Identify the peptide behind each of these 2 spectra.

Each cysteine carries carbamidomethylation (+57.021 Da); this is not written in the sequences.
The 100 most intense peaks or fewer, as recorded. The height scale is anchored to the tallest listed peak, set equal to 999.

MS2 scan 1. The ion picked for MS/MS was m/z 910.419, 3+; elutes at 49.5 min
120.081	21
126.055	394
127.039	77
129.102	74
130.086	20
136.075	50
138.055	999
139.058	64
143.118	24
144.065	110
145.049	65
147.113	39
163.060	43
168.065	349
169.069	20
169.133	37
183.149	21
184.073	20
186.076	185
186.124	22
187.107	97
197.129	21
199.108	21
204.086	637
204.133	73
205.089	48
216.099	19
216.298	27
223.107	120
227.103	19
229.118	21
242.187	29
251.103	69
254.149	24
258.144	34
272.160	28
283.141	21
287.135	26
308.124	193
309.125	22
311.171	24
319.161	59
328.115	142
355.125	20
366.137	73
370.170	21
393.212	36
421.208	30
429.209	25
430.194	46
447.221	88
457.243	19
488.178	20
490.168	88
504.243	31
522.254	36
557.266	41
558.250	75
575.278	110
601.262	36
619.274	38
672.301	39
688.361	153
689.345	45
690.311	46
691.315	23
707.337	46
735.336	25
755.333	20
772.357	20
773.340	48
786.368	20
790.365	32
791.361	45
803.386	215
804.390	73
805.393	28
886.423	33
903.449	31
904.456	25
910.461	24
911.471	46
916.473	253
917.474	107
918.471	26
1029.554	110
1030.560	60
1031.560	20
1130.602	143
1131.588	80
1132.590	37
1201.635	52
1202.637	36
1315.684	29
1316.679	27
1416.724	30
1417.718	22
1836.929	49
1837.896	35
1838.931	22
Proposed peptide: SYGLTN[Glycan:HexNAc2Hex3]ATIIDIQQDGK
Posterior probability: 0.90
Monoisotopic mass: 2728.2437 Da | Share of listed intensity explained: 77%
Peak annotations:
147.113 → y1
204.133 → y2
319.161 → y3
447.221 → y4
575.278 → y5
688.361 → y6
803.386 → y7
916.473 → y8
1029.554 → y9
1130.602 → y10
1201.635 → y11
1315.684 → y12
1416.724 → y13
251.103 → b2
308.124 → b3
421.208 → b4
522.254 → b5
707.337 → b7
129.102 → y1-H2O
130.086 → y1-NH3
186.124 → y2-H2O
187.107 → y2-NH3
429.209 → y4-H2O
430.194 → y4-NH3
557.266 → y5-H2O
558.250 → y5-NH3
786.368 → y7-NH3
504.243 → b5-H2O
619.274 → b6-NH3
690.311 → b7-NH3
790.365 → b8-H2O
791.361 → b8-NH3
903.449 → b9-H2O
223.107 → a2
393.212 → a4
138.055 → HexNAc fragment oxonium
144.065 → HexNAc fragment oxonium
168.065 → HexNAc-2H2O oxonium
186.076 → HexNAc-H2O oxonium
204.086 → HexNAc oxonium
366.137 → HexHexNAc oxonium
1836.929 → Y0
216.099 → int(TN)
229.118 → int(ID)
254.149 → int(GLT-H2O)
272.160 → int(GLT)
287.135 → int(TNA)
136.075 → imm Y
139.058 → HexNAc fragment oxonium M+1
169.069 → HexNAc-2H2O oxonium M+1
205.089 → HexNAc oxonium M+1
309.125 → b3 M+1
691.315 → b7-NH3 M+1
804.390 → y7 M+1
805.393 → y7 M+2
904.456 → b9-H2O M+1
917.474 → y8 M+1
918.471 → y8 M+2
1030.560 → y9 M+1
1031.560 → y9 M+2
1202.637 → y11 M+1
1316.679 → y12 M+1
1417.718 → y13 M+1

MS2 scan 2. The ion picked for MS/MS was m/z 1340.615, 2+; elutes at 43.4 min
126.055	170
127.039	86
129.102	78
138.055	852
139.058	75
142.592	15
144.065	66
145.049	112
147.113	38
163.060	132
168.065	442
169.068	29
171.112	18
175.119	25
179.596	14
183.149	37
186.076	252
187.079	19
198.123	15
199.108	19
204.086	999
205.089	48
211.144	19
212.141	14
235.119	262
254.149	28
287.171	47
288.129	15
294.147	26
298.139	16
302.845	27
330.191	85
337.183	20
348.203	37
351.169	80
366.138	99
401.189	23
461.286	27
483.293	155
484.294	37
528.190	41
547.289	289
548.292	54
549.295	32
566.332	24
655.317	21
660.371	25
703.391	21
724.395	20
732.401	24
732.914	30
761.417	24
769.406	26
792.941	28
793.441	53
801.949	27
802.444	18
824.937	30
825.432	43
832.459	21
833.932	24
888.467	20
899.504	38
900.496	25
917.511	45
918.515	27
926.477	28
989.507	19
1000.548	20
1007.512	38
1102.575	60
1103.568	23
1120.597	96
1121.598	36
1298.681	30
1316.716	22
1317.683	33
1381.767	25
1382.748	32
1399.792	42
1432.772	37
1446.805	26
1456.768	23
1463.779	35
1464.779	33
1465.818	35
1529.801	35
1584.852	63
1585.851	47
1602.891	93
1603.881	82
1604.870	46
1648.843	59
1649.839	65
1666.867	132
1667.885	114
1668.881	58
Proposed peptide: HPILGN[Glycan:HexNAc2Hex5]ATLPVGM[Oxidation]K
Posterior probability: 0.90
Monoisotopic mass: 2679.2195 Da | Share of listed intensity explained: 67%
Peak annotations:
147.113 → y1
294.147 → y2
351.169 → y3
547.289 → y5
660.371 → y6
761.417 → y7
832.459 → y8
235.119 → b2
348.203 → b3
461.286 → b4
703.391 → b7
917.511 → b9
1317.683 → b13
129.102 → y1-H2O
287.171 → y3-CH4SO
483.293 → y5-CH4SO
330.191 → b3-H2O
899.504 → b9-H2O
900.496 → b9-NH3
138.055 → HexNAc fragment oxonium
144.065 → HexNAc fragment oxonium
168.065 → HexNAc-2H2O oxonium
186.076 → HexNAc-H2O oxonium
204.086 → HexNAc oxonium
366.138 → HexHexNAc oxonium
528.190 → Hex2HexNAc oxonium
732.401 → Y0++
1666.867 → Y1
171.112 → int(LG)
183.149 → int(PI-CO)
211.144 → int(PI)
254.149 → int(PVG)
566.332 → int(PILGNA)
139.058 → HexNAc fragment oxonium M+1
169.068 → HexNAc-2H2O oxonium M+1
187.079 → HexNAc-H2O oxonium M+1
205.089 → HexNAc oxonium M+1
484.294 → y5-CH4SO M+1
548.292 → y5 M+1
549.295 → y5 M+2
918.515 → b9 M+1

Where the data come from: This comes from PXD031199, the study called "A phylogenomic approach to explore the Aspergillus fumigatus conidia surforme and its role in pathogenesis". Recorded for this sample: material: conidial surface peptides (trypsin shaving); medium: potato dextrose agar. Protein digestion was performed with trypsin. MS instrument: Q Exactive HF.